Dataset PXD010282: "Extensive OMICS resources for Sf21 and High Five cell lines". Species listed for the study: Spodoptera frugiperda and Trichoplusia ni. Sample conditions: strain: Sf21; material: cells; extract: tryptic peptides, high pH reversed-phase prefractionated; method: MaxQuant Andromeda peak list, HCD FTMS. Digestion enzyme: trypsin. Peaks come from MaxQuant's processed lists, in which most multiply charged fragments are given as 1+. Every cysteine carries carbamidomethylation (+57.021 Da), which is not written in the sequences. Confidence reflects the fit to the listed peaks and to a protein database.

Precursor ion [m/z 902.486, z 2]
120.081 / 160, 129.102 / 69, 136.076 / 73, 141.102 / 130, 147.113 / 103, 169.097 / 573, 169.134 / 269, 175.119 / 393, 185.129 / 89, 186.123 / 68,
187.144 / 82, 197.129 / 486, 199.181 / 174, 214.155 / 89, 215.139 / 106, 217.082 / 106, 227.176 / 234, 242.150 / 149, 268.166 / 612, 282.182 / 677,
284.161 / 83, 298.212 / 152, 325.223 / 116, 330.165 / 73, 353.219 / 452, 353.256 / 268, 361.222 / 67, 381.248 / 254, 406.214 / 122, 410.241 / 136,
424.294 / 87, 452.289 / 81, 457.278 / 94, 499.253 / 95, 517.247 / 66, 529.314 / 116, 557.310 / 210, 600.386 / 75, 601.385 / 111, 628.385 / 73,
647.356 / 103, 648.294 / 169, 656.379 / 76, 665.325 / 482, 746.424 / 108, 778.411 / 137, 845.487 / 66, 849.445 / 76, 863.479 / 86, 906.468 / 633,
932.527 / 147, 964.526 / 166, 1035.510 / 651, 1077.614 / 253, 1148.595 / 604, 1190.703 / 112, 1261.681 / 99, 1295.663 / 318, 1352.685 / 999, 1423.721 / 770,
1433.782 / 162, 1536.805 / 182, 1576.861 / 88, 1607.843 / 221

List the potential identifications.
VPALAGFIEGALPYTER
Confidence: 99%
Not ruled out: n/a

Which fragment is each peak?
imm F at 120.081, imm Y at 136.076, int. PA-CO at 141.102, int. PA at 169.097, a2 at 169.134, y1 at 175.119, int. AL at 185.129, b2 at 197.129, int. LAG at 242.150, b3 at 268.166, int. PAL at 282.182, int. PALA at 353.219, a4 at 353.256, b4 at 381.248, int. PALAG at 410.241, a5 at 424.294, b5 at 452.289, int. PALAGF at 557.310, a7 at 628.385, y5-NH3 at 648.294, b7 at 656.379, y5 at 665.325, y6 at 778.411, y7 at 849.445, y8 at 906.468, y9 at 1035.510, y10 at 1148.595, y11 at 1295.663, y12 at 1352.685, y13 at 1423.721, y14 at 1536.805, y15 at 1607.843

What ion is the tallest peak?
m/z 1352.685 is due to y12, that is, the last 12 residues (GFIEGALPYTER), charge 1+.

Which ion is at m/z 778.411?
The annotation at m/z 778.411 is y6, which stands for the last 6 residues (LPYTER), charge 1+.